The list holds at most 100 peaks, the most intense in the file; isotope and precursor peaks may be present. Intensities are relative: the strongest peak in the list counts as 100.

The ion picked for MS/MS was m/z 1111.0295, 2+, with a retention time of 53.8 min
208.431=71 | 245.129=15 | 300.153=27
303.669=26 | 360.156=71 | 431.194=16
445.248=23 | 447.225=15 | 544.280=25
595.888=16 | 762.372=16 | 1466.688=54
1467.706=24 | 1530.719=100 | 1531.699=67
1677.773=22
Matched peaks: y4 (445.248); y7 (762.372); y14 (1530.719); y15 (1677.773); b2 (245.129); b3 (360.156); b5 (544.280); int DLA (300.153); int AFPD (431.194); int DLAF (447.225)
Candidate: MLDLAFPDDIAEQLGM[+15.9949]NPSK
How sure: 0.90
Alternative assignments: none close
Modifications: oxidation on M16
Molecular formula: C96H153N23O33S2
Calculated monoisotopic mass: 2220.0443 Da
Intensity explained: 56%
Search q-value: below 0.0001
Measured neutral mass: 2220.044 Da
Residues whose order the peaks leave open: M1-L2, L4-A5, P7-Q13, L14-M16, N17-K20

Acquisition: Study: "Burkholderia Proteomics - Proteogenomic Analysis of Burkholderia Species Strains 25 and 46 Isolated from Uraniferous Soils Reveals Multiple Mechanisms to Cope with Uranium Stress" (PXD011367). The sample was obtained from Burkholderia sp. H5.7(2011). Sample details: strain: SRS-46; genome: SAMN08567954; material: cells; treatment: uranyl nitrate; dose: 1000 µM uranium; time: 1 day; medium: 4 M medium with 0.04% yeast extract. The proteins underwent trypsin digestion. Instrument used: Q Exactive.